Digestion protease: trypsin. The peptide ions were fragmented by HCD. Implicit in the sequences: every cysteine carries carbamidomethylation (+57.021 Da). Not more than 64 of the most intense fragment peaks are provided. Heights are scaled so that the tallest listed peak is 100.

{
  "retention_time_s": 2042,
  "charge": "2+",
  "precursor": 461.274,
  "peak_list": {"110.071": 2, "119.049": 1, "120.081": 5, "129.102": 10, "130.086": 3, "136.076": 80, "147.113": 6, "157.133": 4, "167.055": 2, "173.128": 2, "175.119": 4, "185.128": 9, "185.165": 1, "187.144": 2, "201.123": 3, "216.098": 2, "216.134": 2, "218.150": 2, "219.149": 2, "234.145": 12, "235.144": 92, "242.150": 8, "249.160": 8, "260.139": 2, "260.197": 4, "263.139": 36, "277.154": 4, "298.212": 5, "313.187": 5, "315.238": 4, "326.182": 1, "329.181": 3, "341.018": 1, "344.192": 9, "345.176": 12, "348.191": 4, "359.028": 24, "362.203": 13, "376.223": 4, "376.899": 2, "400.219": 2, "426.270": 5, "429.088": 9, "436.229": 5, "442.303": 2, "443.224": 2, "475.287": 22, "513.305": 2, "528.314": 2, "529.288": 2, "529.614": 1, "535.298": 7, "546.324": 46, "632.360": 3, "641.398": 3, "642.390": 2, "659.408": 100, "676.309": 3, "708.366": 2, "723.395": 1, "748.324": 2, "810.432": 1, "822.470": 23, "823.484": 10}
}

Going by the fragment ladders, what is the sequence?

Precursor m/z 461.274, charge 2+, neutral mass 920.533 Da.

y series from the C-terminal end, starting value H2O + H+ (19.018):
y1 147.113: +128.095 = K
y2 234.145: +87.032 = S
y3 362.203: +128.058 = Q
y4 475.287: +113.084 = L/I
y5 546.324: +71.037 = A
y6 659.408: +113.084 = L/I
y7 822.470: +163.062 = Y
Last y ion to whole peptide (MH+): 99.07 = V

b series, N-terminal end first, starting from the mass of a proton (1.007):
b2 263.139: +262.132 = tentatively V + Y, order unknown
b3 376.223: +113.084 = L/I

So the match is VYLALQSK, and its mass works out to 920.533 Da. The ladders do not distinguish L from I.

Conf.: secure, 99%
Identified fragments: 659.408 = y6; 235.144 = a2; 136.076 = imm. Y; 546.324 = y5; 263.139 = b2; 822.470 = y7; 475.287 = y4; 362.203 = y3; 234.145 = y2; 345.176 = y3-17; 129.102 = y1-18; 344.192 = y3-18; 185.128 = LA internal; 249.160 = YL-28 internal; 242.150 = LQ internal; 147.113 = y1; 298.212 = LAL internal; 313.187 = ALQ internal; 426.270 = LALQ internal; 157.133 = LA-28 internal; 277.154 = YL internal; 348.191 = YLA internal; 376.223 = b3; 641.398 = y6-18; 130.086 = y1-17; 329.181 = LQS internal; 400.219 = ALQS internal; 216.098 = QS internal; 216.134 = y2-18; 528.314 = y5-18